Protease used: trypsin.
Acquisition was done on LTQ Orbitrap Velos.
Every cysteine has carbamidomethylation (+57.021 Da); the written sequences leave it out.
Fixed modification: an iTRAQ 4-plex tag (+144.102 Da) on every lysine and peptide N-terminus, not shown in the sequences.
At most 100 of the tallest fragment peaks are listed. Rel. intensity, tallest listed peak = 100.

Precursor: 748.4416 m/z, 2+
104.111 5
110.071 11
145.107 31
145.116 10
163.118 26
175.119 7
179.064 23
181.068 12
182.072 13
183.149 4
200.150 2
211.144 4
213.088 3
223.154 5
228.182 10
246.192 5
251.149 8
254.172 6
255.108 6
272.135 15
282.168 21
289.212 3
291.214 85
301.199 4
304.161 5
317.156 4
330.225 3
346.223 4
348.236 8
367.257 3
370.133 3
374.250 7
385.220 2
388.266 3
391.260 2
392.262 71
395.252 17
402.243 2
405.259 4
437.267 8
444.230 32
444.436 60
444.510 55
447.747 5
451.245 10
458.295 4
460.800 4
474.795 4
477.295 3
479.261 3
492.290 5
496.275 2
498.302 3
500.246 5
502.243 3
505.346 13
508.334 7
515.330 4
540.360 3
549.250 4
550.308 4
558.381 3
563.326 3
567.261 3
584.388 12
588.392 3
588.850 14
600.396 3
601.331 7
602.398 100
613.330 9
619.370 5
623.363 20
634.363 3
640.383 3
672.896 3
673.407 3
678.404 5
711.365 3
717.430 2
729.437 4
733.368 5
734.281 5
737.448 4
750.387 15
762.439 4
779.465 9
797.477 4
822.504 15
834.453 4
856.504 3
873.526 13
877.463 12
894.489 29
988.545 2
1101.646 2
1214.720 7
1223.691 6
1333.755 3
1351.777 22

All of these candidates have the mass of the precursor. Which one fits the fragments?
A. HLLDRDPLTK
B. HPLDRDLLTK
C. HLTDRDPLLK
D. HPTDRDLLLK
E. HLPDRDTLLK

Selected: A, HLLDRDPLTK. Compare the matched b and y ions: 18 for A, 7 for B, 6 for C, 3 for D and 6 for E.

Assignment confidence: almost certain, 99%
Fragment annotation: 110.071 Imm-H; 145.107 intact tag; 183.149 int(PL-CO); 211.144 int(PL); 213.088 int(DP); 254.172 a1+; 272.135 int(DR); 282.168 b1+; 291.214 y1+; 367.257 a2+; 374.250 y2-H2O+; 385.220 int(LDR); 392.262 y2+; 395.252 b2+; 437.267 y6++; 447.747 b6++; 496.275 b7++; 498.302 int(LLDR); 500.246 int(LDRD); 505.346 y3+; 508.334 b3+; 584.388 y4-H2O+; 602.398 y4+; 623.363 b4+; 717.430 y5+; 762.439 b5-NH3+; 779.465 b5+; 856.504 y6-NH3+; 873.526 y6+; 877.463 b6-NH3+; 894.489 b6+; 988.545 y7+; 1101.646 y8+; 1214.720 y9+